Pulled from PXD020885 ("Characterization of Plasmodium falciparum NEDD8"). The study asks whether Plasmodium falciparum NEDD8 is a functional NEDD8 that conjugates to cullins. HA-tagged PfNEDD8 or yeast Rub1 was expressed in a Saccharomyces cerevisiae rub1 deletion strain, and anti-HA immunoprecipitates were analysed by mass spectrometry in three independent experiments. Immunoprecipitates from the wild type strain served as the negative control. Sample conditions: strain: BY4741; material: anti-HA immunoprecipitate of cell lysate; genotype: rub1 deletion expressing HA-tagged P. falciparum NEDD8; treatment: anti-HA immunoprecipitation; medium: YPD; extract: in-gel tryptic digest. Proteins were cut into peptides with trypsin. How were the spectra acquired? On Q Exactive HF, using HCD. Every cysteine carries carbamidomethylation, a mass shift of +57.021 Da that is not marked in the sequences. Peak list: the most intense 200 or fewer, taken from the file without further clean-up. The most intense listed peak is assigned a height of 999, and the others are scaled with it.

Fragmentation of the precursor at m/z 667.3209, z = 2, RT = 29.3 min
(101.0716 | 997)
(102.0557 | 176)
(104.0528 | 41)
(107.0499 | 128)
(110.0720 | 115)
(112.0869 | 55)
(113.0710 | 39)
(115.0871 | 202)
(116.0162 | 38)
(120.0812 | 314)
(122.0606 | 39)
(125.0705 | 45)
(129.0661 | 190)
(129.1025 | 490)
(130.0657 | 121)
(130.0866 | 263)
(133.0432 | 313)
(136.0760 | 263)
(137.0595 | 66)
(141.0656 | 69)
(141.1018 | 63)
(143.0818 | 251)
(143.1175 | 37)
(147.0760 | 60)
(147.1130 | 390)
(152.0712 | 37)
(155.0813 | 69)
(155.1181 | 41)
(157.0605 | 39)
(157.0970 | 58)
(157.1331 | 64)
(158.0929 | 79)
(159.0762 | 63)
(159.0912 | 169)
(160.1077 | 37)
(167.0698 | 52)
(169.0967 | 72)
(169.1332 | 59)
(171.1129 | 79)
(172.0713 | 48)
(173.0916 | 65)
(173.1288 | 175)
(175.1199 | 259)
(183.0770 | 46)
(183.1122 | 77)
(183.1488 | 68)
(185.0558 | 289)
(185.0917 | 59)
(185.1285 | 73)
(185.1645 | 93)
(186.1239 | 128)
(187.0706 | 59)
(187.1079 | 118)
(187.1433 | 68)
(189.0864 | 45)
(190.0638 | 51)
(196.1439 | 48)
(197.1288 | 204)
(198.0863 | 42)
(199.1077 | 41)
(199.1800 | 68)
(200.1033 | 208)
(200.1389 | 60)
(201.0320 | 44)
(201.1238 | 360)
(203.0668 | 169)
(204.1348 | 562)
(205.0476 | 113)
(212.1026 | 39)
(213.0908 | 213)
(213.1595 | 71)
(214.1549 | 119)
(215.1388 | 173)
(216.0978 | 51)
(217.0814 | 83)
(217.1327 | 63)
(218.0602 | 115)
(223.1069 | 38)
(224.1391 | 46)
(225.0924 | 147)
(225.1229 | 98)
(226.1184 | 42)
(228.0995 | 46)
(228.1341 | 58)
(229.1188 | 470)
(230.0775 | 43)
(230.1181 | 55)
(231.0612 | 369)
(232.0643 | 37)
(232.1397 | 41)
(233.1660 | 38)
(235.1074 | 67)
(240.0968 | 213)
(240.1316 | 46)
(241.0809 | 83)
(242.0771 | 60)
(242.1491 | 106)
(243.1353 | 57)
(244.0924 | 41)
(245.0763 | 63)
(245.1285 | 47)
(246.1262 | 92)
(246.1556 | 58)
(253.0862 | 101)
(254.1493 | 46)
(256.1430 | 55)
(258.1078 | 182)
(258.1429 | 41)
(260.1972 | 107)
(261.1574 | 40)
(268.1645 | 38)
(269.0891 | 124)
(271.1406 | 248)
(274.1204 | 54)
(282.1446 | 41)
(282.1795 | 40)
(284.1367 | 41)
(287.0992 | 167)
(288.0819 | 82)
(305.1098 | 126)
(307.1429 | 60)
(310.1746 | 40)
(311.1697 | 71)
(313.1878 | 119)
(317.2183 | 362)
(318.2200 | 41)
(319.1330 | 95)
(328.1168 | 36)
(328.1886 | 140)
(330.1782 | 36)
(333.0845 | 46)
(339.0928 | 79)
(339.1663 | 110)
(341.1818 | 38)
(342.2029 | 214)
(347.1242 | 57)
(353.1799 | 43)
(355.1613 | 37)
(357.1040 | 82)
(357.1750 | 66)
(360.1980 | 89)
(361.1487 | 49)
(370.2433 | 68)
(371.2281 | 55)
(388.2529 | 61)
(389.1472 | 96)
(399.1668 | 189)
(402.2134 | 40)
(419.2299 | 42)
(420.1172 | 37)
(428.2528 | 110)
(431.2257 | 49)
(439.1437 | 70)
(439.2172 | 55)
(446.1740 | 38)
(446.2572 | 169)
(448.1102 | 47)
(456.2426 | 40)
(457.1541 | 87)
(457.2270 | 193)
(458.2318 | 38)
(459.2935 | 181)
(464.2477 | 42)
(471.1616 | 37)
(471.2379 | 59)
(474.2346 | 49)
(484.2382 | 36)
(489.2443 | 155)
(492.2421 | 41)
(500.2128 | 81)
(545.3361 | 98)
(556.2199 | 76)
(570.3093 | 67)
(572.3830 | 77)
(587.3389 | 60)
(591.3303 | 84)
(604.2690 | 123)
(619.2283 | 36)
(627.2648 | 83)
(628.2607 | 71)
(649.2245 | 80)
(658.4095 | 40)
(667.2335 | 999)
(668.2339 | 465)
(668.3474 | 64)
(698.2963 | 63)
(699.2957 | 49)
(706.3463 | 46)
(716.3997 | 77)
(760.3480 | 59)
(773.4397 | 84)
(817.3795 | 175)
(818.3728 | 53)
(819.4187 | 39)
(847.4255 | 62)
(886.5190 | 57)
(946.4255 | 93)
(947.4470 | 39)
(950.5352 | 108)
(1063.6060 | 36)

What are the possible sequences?
DDGCLDIVEIGK
Probability: 99%

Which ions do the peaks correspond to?
147.11  y(1)
204.13  y(2)
317.22  y(3)
446.26  y(4)
545.34  y(5)
658.41  y(6)
773.44  y(7)
886.52  y(8)
231.06  b(2)
288.08  b(3)
448.11  b(4)
129.10  y(1)-H2O
130.09  y(1)-NH3
186.12  y(2)-H2O
187.11  y(2)-NH3
428.25  y(4)-H2O
203.07  a(2)
420.12  a(4)
102.06  imm(E)
133.04  imm(C(cam))
232.06  b(2)+i
318.22  y(3)+i

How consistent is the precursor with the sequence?
Against the calculated m/z of 667.3188, the error is +3.1 ppm.

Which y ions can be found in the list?
y1, y2, y3, y4, y5, y6, y7 and y8.